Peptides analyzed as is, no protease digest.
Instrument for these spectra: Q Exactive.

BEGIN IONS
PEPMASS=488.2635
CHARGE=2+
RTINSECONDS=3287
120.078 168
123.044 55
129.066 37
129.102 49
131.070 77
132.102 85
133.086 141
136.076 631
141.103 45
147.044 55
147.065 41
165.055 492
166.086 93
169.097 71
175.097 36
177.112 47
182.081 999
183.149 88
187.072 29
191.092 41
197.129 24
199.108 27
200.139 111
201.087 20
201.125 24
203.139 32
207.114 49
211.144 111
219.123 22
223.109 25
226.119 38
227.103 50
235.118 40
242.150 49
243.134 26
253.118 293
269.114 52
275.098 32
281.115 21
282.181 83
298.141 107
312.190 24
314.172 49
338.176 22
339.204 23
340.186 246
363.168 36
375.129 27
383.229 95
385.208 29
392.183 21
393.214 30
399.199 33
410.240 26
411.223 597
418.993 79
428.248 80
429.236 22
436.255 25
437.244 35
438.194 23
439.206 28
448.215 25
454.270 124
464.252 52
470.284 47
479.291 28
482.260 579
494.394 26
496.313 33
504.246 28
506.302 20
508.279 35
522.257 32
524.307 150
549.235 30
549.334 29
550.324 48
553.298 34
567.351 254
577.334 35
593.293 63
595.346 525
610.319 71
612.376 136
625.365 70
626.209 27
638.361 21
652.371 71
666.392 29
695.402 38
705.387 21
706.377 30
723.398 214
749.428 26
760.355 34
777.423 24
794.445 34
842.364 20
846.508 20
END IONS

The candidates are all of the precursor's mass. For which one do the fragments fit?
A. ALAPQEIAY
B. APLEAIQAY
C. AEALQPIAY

Pick B, APLEAIQAY. b and y ions matched in the spectrum: 5 for A, 9 for B and 7 for C.

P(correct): 99%
Ions assigned:
| m/z | ion |
|---|---|
| 182.081 | y1 |
| 136.076 | immonium Y |
| 411.223 | b4 |
| 482.260 | b5 |
| 595.346 | b6 |
| 253.118 | y2 |
| 567.351 | a6 |
| 340.186 | internal-PLE |
| 723.398 | b7 |
| 524.307 | internal-PLEAI |
| 454.270 | a5 |
| 211.144 | internal-PL |
| 383.229 | a4 |
| 183.149 | internal-PL-CO |
| 282.181 | b3 |
| 169.097 | b2 |
| 652.371 | internal-PLEAIQ |
| 464.252 | b5-H2O |
| 314.172 | internal-LEA |
| 242.150 | internal-IQ |
| 141.103 | a2 |
| 363.168 | y3-H2O |
| 577.334 | b6-H2O |
| 794.445 | b8 |
| 393.214 | b4-H2O |
| 706.377 | b7-NH3 |
| 243.134 | internal-LE |
| 705.387 | b7-H2O |
| 201.087 | internal-EA |